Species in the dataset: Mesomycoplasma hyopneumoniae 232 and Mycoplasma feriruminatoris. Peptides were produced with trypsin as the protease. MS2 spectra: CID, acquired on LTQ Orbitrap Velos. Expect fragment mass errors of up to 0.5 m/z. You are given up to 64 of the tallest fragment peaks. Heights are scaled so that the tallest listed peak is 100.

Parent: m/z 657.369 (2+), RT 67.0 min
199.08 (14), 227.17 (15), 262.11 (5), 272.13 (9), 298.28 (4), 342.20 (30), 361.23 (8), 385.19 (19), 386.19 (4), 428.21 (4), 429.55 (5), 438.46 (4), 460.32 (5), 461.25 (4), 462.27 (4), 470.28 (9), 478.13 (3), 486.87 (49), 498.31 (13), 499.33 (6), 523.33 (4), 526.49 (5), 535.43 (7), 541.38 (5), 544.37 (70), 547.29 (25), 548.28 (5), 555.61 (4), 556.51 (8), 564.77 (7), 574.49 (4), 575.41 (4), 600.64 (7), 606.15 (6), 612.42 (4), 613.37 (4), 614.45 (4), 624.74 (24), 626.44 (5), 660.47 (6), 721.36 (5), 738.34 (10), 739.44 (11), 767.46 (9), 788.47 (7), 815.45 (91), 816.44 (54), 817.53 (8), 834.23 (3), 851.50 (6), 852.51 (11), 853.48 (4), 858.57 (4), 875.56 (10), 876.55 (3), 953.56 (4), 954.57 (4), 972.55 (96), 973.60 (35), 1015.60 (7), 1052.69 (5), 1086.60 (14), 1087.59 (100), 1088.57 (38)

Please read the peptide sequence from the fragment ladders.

Precursor m/z 657.369, charge 2+, neutral mass 1312.723 Da.

The y series is read from the C-terminus and starts from water plus a proton (19.018):
y2 262.11: +243.09 = a gap that fits D + K/Q, or E + N, or G + W, or R + S (order open)
y3 361.23: +99.12 = V
y4 460.32: +99.09 = V
y5 547.29: +86.97 = S
y6 660.47: +113.18 = L/I
y7 788.47: +128.00 = K/Q
y8 875.56: +87.09 = S
y9 972.55: +96.99 = P
y10 1087.59: +115.04 = D
Step from the last y ion to MH+: 226.14 = a gap that fits E + P, or L/I + L/I (order open)

b fragments, read from the N-terminus, starting with one proton (1.007):
b2 227.17: +226.16 = a gap that fits E + P, or L/I + L/I (order open)
b3 342.20: +115.03 = D
b ion 767.46: +425.26 = a stretch of undetermined residues
b ion 953.56: +186.10 = a gap that fits W, or A + D, or E + G, or S + V (order open)
b ion 1052.69: +99.13 = V
Taking water and the last b ion from MH+ leaves 243.03 = a gap that fits D + K/Q, or E + N, or G + W, or R + S (order open)

Combined: <gap 226.16>DPS(K/Q)LSVV<gap 243.09>. These steps give only the mass of each gap. Leu and Ile weigh the same, so both are written L.

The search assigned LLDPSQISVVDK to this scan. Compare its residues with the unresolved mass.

LL accounts for the 226.16 gap (calc. 226.168).
DK accounts for the 243.09 gap (calc. 243.122).
Total: 1312.724 Da calculated, 1312.723 Da from the precursor.

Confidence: high
Annotated peaks: 262.11 is y2, 361.23 is y3, 460.32 is y4, 547.29 is y5, 660.47 is y6, 788.47 is y7, 875.56 is y8, 972.55 is y9, 486.87 is y9(2+), 1087.59 is y10, 544.37 is y10(2+), 227.17 is b2, 342.20 is b3, 767.46 is b7, 953.56 is b9, 1052.69 is b10, 954.57 is y9-18, 199.08 is a2, 498.31 is a5, 739.44 is a7, 548.28 is y5 iso1, 876.55 is y8 iso1, 973.60 is y9 iso1, 1088.57 is y10 iso1